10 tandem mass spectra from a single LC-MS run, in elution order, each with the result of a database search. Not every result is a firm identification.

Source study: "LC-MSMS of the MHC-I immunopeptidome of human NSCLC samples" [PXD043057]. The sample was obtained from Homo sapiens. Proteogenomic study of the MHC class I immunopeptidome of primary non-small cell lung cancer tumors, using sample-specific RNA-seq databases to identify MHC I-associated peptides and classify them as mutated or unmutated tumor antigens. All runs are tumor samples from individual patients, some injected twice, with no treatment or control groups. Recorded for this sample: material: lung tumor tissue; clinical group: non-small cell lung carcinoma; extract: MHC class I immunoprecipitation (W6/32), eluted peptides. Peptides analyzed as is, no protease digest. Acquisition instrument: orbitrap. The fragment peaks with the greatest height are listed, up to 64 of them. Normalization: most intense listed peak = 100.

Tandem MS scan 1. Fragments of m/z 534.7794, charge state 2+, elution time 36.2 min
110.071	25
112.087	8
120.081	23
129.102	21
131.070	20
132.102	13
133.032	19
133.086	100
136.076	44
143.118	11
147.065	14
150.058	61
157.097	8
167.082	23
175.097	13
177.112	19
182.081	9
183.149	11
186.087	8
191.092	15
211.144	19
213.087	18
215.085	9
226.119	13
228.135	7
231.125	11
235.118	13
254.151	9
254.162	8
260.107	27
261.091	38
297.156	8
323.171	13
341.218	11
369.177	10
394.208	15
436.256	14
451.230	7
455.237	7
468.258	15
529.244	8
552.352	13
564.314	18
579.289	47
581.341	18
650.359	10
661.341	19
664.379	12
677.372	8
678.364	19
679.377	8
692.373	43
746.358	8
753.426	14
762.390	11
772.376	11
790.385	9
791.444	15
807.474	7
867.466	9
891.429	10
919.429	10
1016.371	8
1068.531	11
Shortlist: {"IPPQAGQVQM": "almost certain"}
Mods: none
Monoisotopic mass: 1067.5434 Da
Bonds covered: 6 of 9
From protein: Transcription factor SOX-13 (SOX13, Q9UN79)
Matched peaks: 150.058: y1; 183.149: a2; 211.144: b2; 260.107: y2-H2O; 261.091: y2-NH3; 297.156: PQA internal; 323.171: PPQ internal; 394.208: PPQA internal; 436.256: b4; 451.230: PPQAG internal; 564.314: b6; 579.289: PPQAGQ internal; 664.379: a7; 692.373: b7; 791.444: b8

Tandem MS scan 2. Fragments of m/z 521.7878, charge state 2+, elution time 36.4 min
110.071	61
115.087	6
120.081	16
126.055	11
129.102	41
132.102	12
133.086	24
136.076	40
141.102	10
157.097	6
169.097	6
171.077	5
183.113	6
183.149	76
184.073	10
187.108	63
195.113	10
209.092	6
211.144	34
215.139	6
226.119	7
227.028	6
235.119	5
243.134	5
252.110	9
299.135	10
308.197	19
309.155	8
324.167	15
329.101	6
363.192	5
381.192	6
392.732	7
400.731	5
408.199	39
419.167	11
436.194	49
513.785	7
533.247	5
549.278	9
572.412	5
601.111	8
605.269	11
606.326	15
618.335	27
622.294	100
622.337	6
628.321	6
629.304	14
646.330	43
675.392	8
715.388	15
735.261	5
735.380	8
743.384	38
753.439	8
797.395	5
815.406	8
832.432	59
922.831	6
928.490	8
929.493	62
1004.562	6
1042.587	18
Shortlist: {"LPPLPSNHPA": "almost certain"}
Mods: none
Monoisotopic mass: 1041.5607 Da
Bonds covered: 6 of 9
From protein: TOM1-like protein 1 (TOM1L1, O75674)
Matched peaks: 110.071: imm H; 169.097: y2-H2O; 183.149: a2; 187.108: y2; 195.113: PP internal; 211.144: b2; 235.119: HP internal; 252.110: NH internal; 299.135: PSN internal; 308.197: b3; 324.167: y3; 436.194: PSNH internal; 533.247: PSNHP internal; 605.269: y6-NH3; 606.326: PPLPSN internal; 622.294: y6; 646.330: PLPSNH internal; 735.380: y7; 815.406: y8-NH3; 832.432: y8; 929.493: y9

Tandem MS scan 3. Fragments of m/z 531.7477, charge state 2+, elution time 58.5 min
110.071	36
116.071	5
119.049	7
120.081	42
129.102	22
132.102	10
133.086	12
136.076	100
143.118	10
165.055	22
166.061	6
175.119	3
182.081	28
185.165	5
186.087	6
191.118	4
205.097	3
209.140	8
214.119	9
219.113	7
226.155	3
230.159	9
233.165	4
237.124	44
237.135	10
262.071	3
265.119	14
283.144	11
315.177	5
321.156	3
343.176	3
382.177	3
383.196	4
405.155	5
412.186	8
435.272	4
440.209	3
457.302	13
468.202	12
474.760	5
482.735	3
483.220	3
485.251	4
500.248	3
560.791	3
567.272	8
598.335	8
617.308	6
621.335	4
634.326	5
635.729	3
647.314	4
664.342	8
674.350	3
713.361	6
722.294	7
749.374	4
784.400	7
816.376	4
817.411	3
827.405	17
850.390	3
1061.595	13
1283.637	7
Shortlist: {"TYFAVNANY": "about even"}
Matched peaks: 120.081: imm F; 136.076: imm Y; 182.081: y1; 237.124: a2; 265.119: b2; 382.177: YFA internal; 412.186: b3; 483.220: b4; 749.374: b7-H2O
Probably mixed in: YFIDRDGEIFRY (3+, m/z 531.93): 485.251: y3; 598.335: y4; 784.400: y6; 1283.637: y10

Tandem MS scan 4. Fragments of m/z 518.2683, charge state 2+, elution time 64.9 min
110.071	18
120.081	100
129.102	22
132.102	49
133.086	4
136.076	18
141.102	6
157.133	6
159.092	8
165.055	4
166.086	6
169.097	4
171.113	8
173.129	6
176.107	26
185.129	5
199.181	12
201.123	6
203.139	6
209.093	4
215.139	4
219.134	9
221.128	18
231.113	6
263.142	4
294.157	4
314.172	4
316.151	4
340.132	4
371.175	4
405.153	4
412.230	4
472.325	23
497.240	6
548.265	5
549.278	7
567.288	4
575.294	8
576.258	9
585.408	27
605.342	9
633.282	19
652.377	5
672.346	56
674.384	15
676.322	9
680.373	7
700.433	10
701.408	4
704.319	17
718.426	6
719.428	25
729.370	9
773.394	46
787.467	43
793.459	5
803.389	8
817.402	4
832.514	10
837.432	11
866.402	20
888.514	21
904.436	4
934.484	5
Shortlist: {"(pyro)-QPMVHGALSL": "highly likely"}
Mods: cyclisation to pyroglutamate on the N-terminus
Monoisotopic mass: 1034.5219 Da
Bonds covered: 7 of 9
From protein: Tyrosine-protein phosphatase non-receptor type 23 (PTPN23, Q9H3S7)
Matched peaks: 110.071: imm H; 132.102: y1; 201.123: y2-H2O; 209.093: b2; 219.134: y2; 340.132: b3; 548.265: a5; 576.258: b5; 633.282: b6; 676.322: a7; 704.319: b7; 817.402: b8; 904.436: b9

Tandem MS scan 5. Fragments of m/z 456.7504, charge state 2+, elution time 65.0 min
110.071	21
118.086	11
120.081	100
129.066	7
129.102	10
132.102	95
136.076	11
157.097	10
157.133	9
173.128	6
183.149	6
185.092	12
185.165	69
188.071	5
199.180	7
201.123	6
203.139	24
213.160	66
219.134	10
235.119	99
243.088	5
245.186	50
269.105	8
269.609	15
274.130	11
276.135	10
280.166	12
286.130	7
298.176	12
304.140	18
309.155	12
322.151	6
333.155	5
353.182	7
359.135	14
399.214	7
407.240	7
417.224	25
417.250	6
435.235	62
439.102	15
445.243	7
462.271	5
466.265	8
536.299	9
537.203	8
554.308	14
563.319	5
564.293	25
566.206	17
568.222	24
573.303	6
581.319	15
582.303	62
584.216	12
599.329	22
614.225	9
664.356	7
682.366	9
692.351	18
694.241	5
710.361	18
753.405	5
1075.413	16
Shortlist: {"HPSLFQAL": "highly likely"}
Mods: none
Monoisotopic mass: 911.4865 Da
Bonds covered: 6 of 7
From protein: Protein sel-1 homolog 3 (SEL1L3, Q68CR1)
Matched peaks: 110.071: imm H; 120.081: imm F; 132.102: y1; 157.097: PS-CO internal; 173.128: SL-CO internal; 185.092: PS internal; 201.123: SL internal; 203.139: y2; 235.119: b2; 276.135: FQ internal; 280.166: PSL-H2O internal; 298.176: PSL internal; 304.140: b3-H2O; 322.151: b3; 407.240: a4; 417.224: b4-H2O; 435.235: b4; 445.243: PSLF internal; 554.308: a5; 564.293: b5-H2O; 573.303: PSLFQ internal; 582.303: b5; 682.366: a6; 692.351: b6-H2O; 710.361: b6

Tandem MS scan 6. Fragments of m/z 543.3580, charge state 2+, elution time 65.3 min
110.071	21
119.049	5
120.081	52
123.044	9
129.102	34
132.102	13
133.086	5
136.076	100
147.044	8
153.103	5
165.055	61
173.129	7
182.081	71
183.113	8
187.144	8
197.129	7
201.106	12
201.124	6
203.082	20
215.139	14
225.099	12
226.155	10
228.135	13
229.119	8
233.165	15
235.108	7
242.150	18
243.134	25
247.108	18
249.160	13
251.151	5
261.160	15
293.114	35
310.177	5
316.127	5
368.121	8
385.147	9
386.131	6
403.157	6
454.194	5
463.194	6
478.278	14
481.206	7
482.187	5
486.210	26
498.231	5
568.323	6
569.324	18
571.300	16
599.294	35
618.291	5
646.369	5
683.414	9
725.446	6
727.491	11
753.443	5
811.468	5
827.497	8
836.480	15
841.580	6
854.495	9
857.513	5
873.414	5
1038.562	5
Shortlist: no confident match

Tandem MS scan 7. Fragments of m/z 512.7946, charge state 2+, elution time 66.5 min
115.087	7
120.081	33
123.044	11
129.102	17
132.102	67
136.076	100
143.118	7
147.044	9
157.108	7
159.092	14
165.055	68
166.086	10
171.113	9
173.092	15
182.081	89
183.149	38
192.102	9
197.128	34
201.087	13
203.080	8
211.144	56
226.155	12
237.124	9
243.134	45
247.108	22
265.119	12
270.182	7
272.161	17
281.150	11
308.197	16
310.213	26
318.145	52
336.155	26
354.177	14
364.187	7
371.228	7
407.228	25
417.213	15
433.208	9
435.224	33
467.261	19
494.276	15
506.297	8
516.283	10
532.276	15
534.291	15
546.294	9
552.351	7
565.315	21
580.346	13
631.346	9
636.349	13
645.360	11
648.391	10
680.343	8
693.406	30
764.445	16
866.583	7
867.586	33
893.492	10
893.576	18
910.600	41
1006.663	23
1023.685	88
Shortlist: {"KPPLWAAEL": "more likely than not"}
Matched peaks: 132.102: y1; 159.092: imm W; 226.155: b2; 243.134: y2-H2O; 693.406: b6; 764.445: b7; 893.492: b8

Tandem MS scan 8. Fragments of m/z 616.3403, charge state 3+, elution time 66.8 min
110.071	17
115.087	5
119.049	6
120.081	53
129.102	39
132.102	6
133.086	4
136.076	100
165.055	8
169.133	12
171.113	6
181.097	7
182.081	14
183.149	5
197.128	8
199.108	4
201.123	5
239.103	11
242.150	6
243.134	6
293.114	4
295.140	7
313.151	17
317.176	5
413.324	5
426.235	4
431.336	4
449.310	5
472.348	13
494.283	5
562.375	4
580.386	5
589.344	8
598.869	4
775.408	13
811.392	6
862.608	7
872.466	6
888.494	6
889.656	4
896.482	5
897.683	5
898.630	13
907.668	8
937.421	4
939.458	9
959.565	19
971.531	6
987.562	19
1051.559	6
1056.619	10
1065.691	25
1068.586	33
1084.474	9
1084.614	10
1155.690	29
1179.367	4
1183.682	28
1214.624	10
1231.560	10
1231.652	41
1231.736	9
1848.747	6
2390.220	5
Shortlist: {"RVEKFDLVPVPTNLYG": "highly likely"}
Mods: none
Monoisotopic mass: 1845.9989 Da
Bonds covered: 6 of 15
From protein: Gelsolin (GSN, P06396)
Matched peaks: 120.081: b2-NH3 2+; 136.076: imm Y; 239.103: y2; 295.140: PTN-H2O internal; 313.151: PTN internal; 426.235: PTNL internal; 494.283: b8 2+; 775.408: b6; 888.494: b7; 959.565: a8; 987.562: b8; 1056.619: a9; 1084.614: b9; 1155.690: a10; 1183.682: b10

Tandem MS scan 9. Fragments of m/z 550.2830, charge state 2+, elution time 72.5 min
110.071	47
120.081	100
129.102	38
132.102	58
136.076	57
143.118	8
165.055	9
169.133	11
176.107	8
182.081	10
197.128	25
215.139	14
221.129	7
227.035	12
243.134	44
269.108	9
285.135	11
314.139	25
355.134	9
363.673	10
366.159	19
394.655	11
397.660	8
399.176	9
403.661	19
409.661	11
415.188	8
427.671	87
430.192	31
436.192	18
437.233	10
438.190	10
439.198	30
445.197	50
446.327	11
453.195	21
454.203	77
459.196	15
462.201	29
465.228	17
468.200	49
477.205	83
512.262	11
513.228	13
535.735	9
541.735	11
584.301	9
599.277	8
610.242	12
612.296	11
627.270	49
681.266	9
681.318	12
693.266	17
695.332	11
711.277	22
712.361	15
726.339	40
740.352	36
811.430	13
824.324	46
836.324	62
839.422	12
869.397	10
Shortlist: {"VPMHFNLEL": "highly likely"}
Mods: none
Monoisotopic mass: 1098.5532 Da
Bonds covered: 6 of 8
From protein: Intermembrane lipid transfer protein VPS13A (VPS13A, Q96RL7)
Matched peaks: 110.071: imm H; 120.081: imm F; 132.102: y1; 169.133: a2; 197.128: b2; 243.134: y2-H2O; 363.673: b6 2+; 366.159: PMH internal; 399.176: HFN internal; 437.233: a4; 465.228: b4; 512.262: HFNL internal; 513.228: PMHF internal; 584.301: a5; 612.296: b5; 627.270: PMHFN internal; 726.339: b6; 740.352: PMHFNL internal; 811.430: a7; 839.422: b7

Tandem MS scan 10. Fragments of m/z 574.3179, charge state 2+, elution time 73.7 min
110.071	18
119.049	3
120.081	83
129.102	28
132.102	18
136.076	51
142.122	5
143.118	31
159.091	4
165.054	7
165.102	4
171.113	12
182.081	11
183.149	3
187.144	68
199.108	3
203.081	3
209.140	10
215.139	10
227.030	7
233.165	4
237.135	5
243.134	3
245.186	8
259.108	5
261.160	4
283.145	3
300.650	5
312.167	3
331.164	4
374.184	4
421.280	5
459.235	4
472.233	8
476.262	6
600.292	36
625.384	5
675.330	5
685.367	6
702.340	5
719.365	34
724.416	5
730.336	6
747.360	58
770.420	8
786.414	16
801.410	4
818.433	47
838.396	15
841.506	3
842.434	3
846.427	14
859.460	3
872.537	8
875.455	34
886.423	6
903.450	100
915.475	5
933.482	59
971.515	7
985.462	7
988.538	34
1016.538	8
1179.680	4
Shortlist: {"RPSMQFVGLL": "highly likely", "RPAM(ox)QFVGLL": "less likely"}
The fragments do not clearly separate these candidates.
Mods: none
Monoisotopic mass: 1146.6219 Da
Bonds covered: 6 of 9
From protein: Protein zyg-11 homolog B (ZYG11B, Q9C0D3)
Matched peaks, taking the likeliest candidate: 120.081: imm F; 132.102: y1; 237.135: b2-NH3; 245.186: y2; 300.650: b5 2+; 374.184: b6 2+; 472.233: b4; 600.292: b5; 719.365: a6; 730.336: b6-NH3; 747.360: b6; 818.433: a7; 846.427: b7; 875.455: a8; 886.423: b8-NH3; 903.450: b8; 988.538: a9; 1016.538: b9